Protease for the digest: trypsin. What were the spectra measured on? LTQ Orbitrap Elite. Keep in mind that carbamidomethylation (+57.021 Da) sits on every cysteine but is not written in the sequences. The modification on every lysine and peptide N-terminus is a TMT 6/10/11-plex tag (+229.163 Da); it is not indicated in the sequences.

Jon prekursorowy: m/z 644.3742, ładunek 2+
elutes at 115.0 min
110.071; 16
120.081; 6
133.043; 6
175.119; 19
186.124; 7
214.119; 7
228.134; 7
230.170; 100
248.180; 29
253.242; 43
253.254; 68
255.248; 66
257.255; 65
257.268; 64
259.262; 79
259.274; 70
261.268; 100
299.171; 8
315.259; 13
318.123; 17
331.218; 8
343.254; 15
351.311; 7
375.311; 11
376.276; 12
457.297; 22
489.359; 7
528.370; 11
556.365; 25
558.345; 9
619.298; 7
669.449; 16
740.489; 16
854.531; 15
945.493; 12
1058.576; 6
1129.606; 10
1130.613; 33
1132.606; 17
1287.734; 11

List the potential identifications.
LNVLANVCR
Probability correct: 99%

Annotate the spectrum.
230.170 [cleaved tag] | 556.365 [b(3)] | 457.297 [b(2)] | 175.119 [y(1)] | 318.123 [y(2)-NH3] | 740.489 [b(5)] | 669.449 [b(4)] | 343.254 [b(1)] | 854.531 [b(6)] | 315.259 [a(1)] | 945.493 [y(8)] | 1287.734 [parent] | 528.370 [a(3)] | 619.298 [y(5)] | 133.043 [immonium C(cam)]

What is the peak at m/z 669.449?
m/z 669.449 is assigned as b(4), that is, the first 4 residues (LNVL), charge 1+.

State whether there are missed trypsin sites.
There are none.